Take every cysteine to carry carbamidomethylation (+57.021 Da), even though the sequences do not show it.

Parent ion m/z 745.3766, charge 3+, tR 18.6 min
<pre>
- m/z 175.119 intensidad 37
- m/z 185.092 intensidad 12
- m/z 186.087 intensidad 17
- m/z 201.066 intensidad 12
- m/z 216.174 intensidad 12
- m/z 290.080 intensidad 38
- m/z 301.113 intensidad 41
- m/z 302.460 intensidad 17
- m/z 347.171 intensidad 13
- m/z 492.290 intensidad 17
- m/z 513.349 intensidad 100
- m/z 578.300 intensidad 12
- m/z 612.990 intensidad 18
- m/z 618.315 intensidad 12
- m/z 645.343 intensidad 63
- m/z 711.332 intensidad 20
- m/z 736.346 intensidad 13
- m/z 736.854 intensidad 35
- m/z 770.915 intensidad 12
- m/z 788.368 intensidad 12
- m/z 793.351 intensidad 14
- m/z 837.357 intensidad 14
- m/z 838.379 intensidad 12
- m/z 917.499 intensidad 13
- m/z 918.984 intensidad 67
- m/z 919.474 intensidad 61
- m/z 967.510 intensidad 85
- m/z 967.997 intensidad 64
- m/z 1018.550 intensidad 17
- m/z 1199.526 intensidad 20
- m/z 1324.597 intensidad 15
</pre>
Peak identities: 175.119 [y1+ +R] | 513.349 [y4+ +PLK] | 917.499 [y8+] | 1018.550 [y9+ +T] | 578.300 [y10++ +H] | 918.984 [y17++] | 967.510 [y18++ +P] | 645.343 [y18+++] | 186.087 [b2+ +AN] | 301.113 [b3+ +D] | 837.357 [b9+] | 1199.526 [b12-NH3+]
Putative IDs: {"ANDPPAEAANKHTSTTDPLKR": "90%"}
Mods: none
Formula: C93H152N30O34
Theoretical neutral mass: 2233.1087 Da
Cleavages seen: 9 of 20
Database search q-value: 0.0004
Protein match: Partner of Y14 and mago (100115216, A0A7M7IT22)
Order not fixed by the main ion series: A1-N2, P5-A9, N10-K11, S14-D17, P18-K20

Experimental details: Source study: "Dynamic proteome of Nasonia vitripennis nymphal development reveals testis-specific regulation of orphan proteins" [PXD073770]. Species of origin: Nasonia vitripennis. Proteins were proteolysed with trypsin. The instrument was Q Exactive HF.